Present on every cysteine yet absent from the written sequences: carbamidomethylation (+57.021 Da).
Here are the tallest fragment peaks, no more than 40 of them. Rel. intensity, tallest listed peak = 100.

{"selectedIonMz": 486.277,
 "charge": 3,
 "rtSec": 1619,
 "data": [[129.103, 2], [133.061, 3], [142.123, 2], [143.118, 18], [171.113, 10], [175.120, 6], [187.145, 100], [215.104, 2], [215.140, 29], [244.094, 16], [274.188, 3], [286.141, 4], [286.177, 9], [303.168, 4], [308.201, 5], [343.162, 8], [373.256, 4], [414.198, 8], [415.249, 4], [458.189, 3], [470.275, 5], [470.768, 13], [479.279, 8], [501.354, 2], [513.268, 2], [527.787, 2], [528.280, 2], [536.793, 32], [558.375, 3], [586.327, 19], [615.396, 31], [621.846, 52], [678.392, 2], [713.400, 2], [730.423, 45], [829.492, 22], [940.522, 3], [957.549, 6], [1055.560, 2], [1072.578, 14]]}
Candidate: TLAVDQVN[+0.9840]GGKVVR
Estimated probability: 99%
PTMs: deamidation on N8; Calculated mass: 1455.8045 Da; Intensity explained: 96%; Organism: Homo sapiens; Measured neutral mass: 1455.809 Da
Assigned peaks: 175.12 = y1+; 274.19 = y2+; 373.26 = y3+; 501.35 = y4+; 558.38 = y5+; 615.40 = y6+; 308.20 = y6++; 730.42 = y7+; 829.49 = y8+; 415.25 = y8++; 957.55 = y9+; 479.28 = y9++; 1072.58 = y10+; 536.79 = y10++; 586.33 = y11++; 621.85 = y12++; 678.39 = y13++; 215.14 = b2+; 286.18 = b3+; 713.40 = y7-NH3+; 940.52 = y9-NH3+; 470.77 = y9-NH3++; 1055.56 = y10-NH3+; 527.79 = y10-H2O++; 528.28 = y10-NH3++; 187.15 = a2+; 143.12 = internal-AV-CO; 171.11 = internal-AV; 215.10 = internal-VD; 244.09 = internal-DQ; 286.14 = internal-AVD; 343.16 = internal-VDQ; 414.20 = internal-AVDQ; 458.19 = internal-DQVN[+0.9840]

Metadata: The sample was prepared from Homo sapiens. Peptides were generated by digestion with trypsin. The experiment used HCD for fragmentation.